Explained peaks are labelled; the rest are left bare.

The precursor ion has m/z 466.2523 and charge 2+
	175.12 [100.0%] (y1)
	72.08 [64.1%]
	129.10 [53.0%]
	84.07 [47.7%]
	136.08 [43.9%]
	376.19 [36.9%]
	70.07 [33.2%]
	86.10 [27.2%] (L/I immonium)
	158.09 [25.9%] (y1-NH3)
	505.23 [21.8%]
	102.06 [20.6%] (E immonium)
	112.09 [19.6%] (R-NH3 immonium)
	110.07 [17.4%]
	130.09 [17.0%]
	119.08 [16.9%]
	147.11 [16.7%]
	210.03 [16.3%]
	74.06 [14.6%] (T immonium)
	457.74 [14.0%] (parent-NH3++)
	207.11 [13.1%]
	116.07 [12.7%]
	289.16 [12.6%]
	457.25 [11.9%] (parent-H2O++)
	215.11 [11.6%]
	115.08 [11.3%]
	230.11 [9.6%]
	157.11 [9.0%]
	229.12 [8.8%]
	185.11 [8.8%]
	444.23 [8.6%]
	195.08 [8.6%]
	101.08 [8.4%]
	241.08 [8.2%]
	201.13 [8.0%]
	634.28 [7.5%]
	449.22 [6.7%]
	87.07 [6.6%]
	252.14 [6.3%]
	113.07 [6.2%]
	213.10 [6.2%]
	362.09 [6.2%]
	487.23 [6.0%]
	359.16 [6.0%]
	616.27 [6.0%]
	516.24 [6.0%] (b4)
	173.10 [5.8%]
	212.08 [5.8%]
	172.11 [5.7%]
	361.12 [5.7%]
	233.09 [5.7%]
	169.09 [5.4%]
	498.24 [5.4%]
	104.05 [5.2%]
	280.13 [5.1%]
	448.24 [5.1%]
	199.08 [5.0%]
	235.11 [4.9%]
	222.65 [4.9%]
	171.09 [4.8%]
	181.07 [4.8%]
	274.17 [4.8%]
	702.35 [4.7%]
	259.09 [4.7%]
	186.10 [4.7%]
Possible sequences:
1) RTEEQLR	0.55
Neutral mass: 930.490 Da

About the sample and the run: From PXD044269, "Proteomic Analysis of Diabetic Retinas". The sample originates from Mus musculus. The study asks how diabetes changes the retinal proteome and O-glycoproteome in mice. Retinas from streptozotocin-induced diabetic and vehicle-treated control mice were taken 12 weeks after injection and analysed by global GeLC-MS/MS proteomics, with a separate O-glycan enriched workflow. Sample conditions: strain: C57BL/6J; material: retina; extract: global proteome (no glycan enrichment). Digestion: trypsin. MS used: LTQ Orbitrap Velos.